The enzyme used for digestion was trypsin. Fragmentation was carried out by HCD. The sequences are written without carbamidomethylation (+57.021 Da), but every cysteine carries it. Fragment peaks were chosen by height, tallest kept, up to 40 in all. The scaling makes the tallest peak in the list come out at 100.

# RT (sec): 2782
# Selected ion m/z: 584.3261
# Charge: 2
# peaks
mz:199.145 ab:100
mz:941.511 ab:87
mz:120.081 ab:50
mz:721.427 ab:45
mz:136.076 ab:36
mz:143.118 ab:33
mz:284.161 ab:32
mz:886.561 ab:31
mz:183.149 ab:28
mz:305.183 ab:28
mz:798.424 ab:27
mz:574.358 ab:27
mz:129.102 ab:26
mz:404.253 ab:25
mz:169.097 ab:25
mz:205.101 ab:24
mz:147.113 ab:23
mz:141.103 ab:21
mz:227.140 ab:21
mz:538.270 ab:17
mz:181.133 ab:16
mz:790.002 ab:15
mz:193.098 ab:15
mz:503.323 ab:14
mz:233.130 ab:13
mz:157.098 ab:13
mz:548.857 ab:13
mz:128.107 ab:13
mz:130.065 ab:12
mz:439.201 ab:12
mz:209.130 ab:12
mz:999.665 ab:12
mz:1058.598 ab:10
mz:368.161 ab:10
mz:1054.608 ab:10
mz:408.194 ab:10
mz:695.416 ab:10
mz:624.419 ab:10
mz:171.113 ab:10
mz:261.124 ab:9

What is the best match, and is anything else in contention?
[+42.0106]-ALGYFAVVTGK
Estimated probability: 99%

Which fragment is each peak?
120.081 = F immonium; 129.102 = y1-18; 136.076 = Y immonium; 143.118 = int(LG-28); 147.113 = y1; 171.113 = int(LG); 199.145 = a2; 209.130 = b2-18; 227.140 = b2; 284.161 = b3; 305.183 = y3; 368.161 = int(GYF); 404.253 = y4; 439.201 = int(GYFA); 503.323 = y5; 574.358 = y6; 721.427 = y7; 941.511 = y9

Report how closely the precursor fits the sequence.
Error in ppm: +3.5 (calculated m/z 584.3241).

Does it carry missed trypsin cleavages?
No missed sites.

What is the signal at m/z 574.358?
It is y6 at m/z 574.358: the last 6 residues (AVVTGK), charge 1+.